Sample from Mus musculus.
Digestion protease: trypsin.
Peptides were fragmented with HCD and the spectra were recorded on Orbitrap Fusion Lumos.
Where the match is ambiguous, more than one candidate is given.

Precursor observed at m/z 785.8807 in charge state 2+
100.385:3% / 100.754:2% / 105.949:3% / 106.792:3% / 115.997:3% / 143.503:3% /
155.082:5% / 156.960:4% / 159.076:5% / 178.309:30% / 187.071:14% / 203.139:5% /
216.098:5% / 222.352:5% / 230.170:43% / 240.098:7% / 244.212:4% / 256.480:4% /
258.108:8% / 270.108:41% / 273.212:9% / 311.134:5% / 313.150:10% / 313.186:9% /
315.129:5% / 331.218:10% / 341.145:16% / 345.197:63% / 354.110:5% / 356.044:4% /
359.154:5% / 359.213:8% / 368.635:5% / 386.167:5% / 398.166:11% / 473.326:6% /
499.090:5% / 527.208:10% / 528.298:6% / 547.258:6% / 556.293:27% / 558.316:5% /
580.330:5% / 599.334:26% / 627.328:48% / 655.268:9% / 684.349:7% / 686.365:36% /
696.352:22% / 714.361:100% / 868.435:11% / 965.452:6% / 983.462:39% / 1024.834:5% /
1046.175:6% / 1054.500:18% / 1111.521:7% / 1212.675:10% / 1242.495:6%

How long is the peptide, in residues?
The peptide has 14 residues.

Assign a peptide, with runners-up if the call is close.
(+229.16)-DPNASPGDAGEQAI (99%)

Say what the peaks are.
mz,ion
714.361,b5
345.197,b1
627.328,b4
230.170,intact tag
270.108,internal PGD
983.462,b8
686.365,a5
556.293,b3
599.334,a4
696.352,b5-H2O
1054.500,b9
341.145,internal PGDA
187.071,internal DA
398.166,internal PGDAG
868.435,b7
313.150,internal ASPG
527.208,internal PGDAGE
313.186,y3-H2O
258.108,internal EQ
240.098,internal EQ-H2O
1111.521,b10
528.298,a3
965.452,b8-H2O
155.082,internal PG
386.167,internal AGEQ
315.129,internal GEQ
159.076,internal AS
203.139,y2

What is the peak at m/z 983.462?
What appears at m/z 983.462 is b8, namely the first 8 residues (DPNASPGD), charge 1+.

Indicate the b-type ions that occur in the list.
b1, b3, b4, b5, b7, b8, b9 and b10.

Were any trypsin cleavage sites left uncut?
Zero.

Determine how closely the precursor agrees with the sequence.
The calculated m/z is 785.8810, so the error is -0.3 ppm.